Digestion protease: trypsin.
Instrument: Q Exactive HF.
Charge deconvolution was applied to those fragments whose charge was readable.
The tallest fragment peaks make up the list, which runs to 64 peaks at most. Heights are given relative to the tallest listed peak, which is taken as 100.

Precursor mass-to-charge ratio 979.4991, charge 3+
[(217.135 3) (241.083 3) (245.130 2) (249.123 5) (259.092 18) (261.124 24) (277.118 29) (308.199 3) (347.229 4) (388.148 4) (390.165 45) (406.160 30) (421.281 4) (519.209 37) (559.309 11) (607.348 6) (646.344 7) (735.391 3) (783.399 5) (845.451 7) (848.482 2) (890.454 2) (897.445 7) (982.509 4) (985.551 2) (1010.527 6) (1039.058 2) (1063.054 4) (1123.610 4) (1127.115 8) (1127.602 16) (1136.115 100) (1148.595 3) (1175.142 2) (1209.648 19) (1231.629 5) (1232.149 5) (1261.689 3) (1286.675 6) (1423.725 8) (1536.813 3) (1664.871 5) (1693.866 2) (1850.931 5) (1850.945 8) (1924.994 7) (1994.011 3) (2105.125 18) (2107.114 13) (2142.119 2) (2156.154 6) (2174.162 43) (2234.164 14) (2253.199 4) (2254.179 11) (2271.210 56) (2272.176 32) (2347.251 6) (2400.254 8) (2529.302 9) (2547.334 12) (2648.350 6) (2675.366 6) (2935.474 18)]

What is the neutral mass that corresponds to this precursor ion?
With 1.00728 as the proton mass, (m/z − 1.00728) × 3 = 2935.475 Da.

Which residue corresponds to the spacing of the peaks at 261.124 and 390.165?
A gap of 129.041 fits glutamate (E), residue mass 129.043.

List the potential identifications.
[Acetyl]-AFEEFPPLIADQLHYLLNHSPDSIK, very high

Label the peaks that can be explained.
217.135 (internal FP-CO); 241.083 (internal EE-H2O); 245.130 (internal FP); 249.123 (internal FE-CO); 259.092 (internal EE); 261.124 (b_2); 277.118 (internal FE); 308.199 (internal PPL); 347.229 (y_3); 388.148 (internal FEE-H2O); 390.165 (b_3); 406.160 (internal FEE); 421.281 (internal PPLI); 519.209 (b_4); 559.309 (y_5); 607.348 (internal PPLIAD); 646.344 (y_6); 783.399 (y_7); 890.454 (y_15²⁺); 897.445 (y_8); 982.509 (y_17²⁺); 1010.527 (y_9); 1039.058 (y_18²⁺); 1123.610 (y_10); 1127.115 (y_20-H2O²⁺); 1127.602 (y_20-NH3²⁺); 1136.115 (y_20²⁺); 1209.648 (y_21²⁺); 1286.675 (y_11); 1423.725 (y_12); 1536.813 (y_13); 1664.871 (y_14); 1850.945 (y_16); 2156.154 (y_19-H2O); 2174.162 (y_19); 2253.199 (y_20-H2O); 2254.179 (y_20-NH3); 2271.210 (y_20); 2400.254 (y_21-H2O); 2529.302 (y_22-H2O); 2547.334 (y_22)